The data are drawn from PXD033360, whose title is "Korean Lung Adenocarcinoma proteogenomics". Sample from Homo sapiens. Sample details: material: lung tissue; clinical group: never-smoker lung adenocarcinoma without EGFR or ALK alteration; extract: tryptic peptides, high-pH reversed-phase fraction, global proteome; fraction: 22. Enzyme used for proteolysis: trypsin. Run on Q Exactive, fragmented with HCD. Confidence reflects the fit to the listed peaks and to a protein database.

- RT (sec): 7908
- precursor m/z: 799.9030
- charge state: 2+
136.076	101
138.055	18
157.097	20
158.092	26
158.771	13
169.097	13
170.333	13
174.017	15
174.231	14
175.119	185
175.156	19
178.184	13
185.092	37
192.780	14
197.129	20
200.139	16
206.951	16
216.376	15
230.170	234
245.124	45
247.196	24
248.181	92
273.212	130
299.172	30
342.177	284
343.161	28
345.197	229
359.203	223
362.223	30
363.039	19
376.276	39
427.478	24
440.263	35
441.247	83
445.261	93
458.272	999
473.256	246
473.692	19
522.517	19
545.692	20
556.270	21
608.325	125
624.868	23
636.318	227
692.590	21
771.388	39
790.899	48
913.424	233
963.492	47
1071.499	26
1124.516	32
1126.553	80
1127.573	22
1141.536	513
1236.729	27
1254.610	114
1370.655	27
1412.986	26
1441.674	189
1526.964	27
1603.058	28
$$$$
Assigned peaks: [(458.27, "y4"), (1141.54, "b7"), (342.18, "y3-NH3"), (473.26, "b2"), (230.17, "whole tag"), (913.42, "b5"), (345.20, "b1"), (636.32, "b3"), (359.20, "y3"), (175.12, "y1"), (608.33, "a3"), (1254.61, "y10"), (136.08, "immonium Y"), (445.26, "a2"), (441.25, "y4-NH3"), (1126.55, "y9"), (790.90, "precursor-H2O++"), (963.49, "y8"), (245.12, "y2-NH3"), (185.09, "internal-PS"), (440.26, "y4-H2O"), (1124.52, "b7-NH3"), (343.16, "internal-NID"), (158.09, "y1-NH3"), (556.27, "y5-NH3"), (197.13, "internal-VP"), (157.10, "internal-PS-CO")]
Peptide candidates:
1. (tmt)-DQYYNIDVPSR (99%)
PTMs: a TMT 6/10/11-plex tag on the N-terminus; Elemental formula: C68[13C]4H108N17[15N]O23; Calculated monoisotopic mass: 1597.7939 Da; Error: -1.5 ppm; Matched intensity: 80%; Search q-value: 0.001; Measured neutral mass: 1597.791 Da; Residues the ladder does not order: Y4-N5, I6-D7, P9-S10